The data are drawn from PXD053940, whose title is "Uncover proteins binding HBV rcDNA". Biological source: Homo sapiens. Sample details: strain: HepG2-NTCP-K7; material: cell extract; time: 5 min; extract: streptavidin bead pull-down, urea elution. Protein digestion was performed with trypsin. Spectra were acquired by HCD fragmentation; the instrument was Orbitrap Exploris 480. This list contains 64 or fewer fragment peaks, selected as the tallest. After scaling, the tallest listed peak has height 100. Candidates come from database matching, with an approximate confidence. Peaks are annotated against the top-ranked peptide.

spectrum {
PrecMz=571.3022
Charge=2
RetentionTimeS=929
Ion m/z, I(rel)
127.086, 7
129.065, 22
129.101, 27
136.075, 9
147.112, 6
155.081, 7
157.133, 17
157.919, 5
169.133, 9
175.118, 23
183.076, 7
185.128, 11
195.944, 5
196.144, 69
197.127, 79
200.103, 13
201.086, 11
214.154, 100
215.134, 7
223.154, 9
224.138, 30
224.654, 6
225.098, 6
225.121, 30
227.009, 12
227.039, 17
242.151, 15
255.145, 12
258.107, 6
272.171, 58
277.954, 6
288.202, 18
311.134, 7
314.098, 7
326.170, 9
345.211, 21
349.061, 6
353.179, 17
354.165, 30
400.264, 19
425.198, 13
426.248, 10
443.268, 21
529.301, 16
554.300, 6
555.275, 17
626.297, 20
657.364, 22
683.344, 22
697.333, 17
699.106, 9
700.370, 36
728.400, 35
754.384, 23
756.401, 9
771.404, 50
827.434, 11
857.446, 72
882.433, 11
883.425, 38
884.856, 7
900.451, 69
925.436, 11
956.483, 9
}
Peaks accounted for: y1 +R = 175.118; y2 +P = 272.171; y3 +K(carb) = 443.268; y5 +QE = 700.370; y6 +A = 771.404; y7 +E = 900.451; b2 +QI = 242.151; y2-NH3 = 255.145; y3-NH3 = 426.248; y4-H2O = 554.300; y5-NH3 = 683.344; y6-NH3 = 754.384; y7-H2O = 882.433; y7-NH3 = 883.425; b2-H2O = 224.138; b2-NH3 = 225.121; b3-H2O = 353.179; b3-NH3 = 354.165; b4-NH3 = 425.198; a2 = 214.154; int. EA-H2O = 183.076; int. AQ = 200.103; int. EA = 201.086; int. QE = 258.107
Best hit: QIEAQEK(carb)PR (90%)
PTMs: carbamylation on K7 | Elemental formula: C47H80N16O17 | Calculated monoisotopic mass: 1140.5887 Da | Error: +1.0 ppm | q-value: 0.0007 | Protein's organism: Homo sapiens | Residues whose order the peaks leave open: Q1-I2, Q5-E6